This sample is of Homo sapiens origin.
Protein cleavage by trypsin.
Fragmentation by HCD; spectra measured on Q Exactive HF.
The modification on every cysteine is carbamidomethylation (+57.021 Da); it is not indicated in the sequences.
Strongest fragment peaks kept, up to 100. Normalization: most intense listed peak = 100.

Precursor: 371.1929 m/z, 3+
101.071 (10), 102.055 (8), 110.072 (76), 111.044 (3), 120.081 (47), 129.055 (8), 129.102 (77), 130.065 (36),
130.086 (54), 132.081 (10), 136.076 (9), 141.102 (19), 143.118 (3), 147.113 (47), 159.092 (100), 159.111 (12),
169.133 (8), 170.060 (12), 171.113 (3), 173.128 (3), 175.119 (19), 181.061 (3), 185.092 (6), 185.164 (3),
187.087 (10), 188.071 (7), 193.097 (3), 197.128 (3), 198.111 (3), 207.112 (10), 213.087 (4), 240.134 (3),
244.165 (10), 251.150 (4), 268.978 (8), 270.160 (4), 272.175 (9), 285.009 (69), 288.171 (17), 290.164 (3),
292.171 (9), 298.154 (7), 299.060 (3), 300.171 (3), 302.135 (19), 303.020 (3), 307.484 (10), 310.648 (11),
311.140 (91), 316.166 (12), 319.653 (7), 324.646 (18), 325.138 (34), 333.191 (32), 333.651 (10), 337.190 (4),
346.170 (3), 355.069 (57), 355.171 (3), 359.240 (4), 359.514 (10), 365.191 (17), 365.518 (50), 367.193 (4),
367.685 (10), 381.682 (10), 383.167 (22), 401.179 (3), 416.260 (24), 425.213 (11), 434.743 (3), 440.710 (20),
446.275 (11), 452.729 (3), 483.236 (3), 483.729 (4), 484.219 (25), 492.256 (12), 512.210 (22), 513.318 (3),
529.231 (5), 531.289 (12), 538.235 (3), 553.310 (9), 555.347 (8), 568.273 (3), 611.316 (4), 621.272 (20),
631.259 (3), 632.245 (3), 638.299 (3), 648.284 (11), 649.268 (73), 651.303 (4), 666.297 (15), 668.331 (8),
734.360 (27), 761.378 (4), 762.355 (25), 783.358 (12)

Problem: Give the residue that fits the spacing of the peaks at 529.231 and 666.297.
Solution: Gap: 137.066 | Match: histidine (H) | Residue mass: 137.059

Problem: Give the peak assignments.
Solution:
147.113	y1
333.191	y2
446.275	y3
292.171	y4^2
434.743	y6^2
290.164	y6^3
492.256	y7^2
529.231	b4
666.297	b5
333.651	b5^2
483.236	b7^2
129.102	y1-18
130.086	y1-17
316.166	y2-17
383.167	b3-17
512.210	b4-17
648.284	b5-18
649.268	b5-17
324.646	b5-18^2
325.138	b5-17^2
762.355	b6-17
381.682	b6-17^2
101.071	a1
638.299	a5
365.191	parent-18^3
365.518	parent-17^3
251.150	internal HL
272.175	internal LW-28
300.171	internal LW
401.179	internal DRE
538.235	internal DREH
102.055	immonium E
110.072	immonium H
159.092	immonium W

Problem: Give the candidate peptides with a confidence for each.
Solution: QDREHLWK (99%)